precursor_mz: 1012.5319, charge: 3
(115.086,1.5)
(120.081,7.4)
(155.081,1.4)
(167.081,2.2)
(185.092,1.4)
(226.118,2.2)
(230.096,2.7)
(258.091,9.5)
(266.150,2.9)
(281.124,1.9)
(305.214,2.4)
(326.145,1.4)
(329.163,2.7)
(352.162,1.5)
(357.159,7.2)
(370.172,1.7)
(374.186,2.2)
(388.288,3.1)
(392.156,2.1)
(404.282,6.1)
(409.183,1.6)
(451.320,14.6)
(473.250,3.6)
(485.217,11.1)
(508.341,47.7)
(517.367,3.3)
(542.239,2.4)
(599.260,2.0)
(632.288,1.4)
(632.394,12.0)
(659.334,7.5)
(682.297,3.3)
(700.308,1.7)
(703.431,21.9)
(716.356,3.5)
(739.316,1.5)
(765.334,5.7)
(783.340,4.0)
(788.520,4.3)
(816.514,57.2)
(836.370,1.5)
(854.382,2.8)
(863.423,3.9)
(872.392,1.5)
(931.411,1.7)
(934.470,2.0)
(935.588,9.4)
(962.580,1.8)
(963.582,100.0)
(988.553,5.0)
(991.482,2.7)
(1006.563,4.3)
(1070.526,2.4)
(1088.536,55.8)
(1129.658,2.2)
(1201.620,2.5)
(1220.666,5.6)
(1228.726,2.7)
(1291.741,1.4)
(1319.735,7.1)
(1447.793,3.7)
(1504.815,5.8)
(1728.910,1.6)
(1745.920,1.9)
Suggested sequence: (tmtpro)-VLDALFPC(cam)VQGGTTAIPGAFGC(triox)GK(tmtpro) - 0.90
PTMs: a TMTpro tag on the N-terminus, carbamidomethylation on C8, trioxidation on C22 and a TMTpro tag on K24
Elemental formula: C122[13C]14H217N29[15N]4O40S2
Theoretical neutral mass: 3034.5753 Da
Share of listed intensity explained: 85%
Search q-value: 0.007
Protein: V-type proton ATPase catalytic subunit A (Atp6v1a, A0A1W2Q641)
Position in protein: 279-302
Taxon: Rattus norvegicus
Observed mass: 3034.574 Da
Fragment annotation: 120.08: F immonium, 155.08: internal PG, 226.12: internal PGA, 230.10: internal PC(cam)-CO, 258.09: internal PC(cam), 305.21: cleaved tag, 357.16: internal PC(cam)V, 404.28: b1, 451.32: y1, 485.22: internal PC(cam)VQ, 508.34: y2, 517.37: b2, 542.24: internal PC(cam)VQG, 599.26: internal PC(cam)VQGG, 632.39: b3, 659.33: y3, 703.43: b4, 716.36: y4, 788.52: a5, 816.51: b5, 863.42: y5, 934.47: y6, 935.59: a6, 963.58: b6, 991.48: y7, 1088.54: y8, 1201.62: y9, 1220.67: b8, 1291.74: a9, 1319.74: b9, 1447.79: b10, 1504.82: b11, 1745.92: b14-H2O

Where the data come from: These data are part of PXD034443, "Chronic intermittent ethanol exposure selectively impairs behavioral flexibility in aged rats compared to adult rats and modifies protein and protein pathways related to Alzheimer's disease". The biological source of the sample is Rattus norvegicus. Sample conditions: material: hippocampus; time: young adult (8 weeks old at start); tmt mix: ethanol gavage and water gavage rats; fraction: 18. The proteins underwent trypsin digestion. What were the spectra measured on? Q Exactive HF.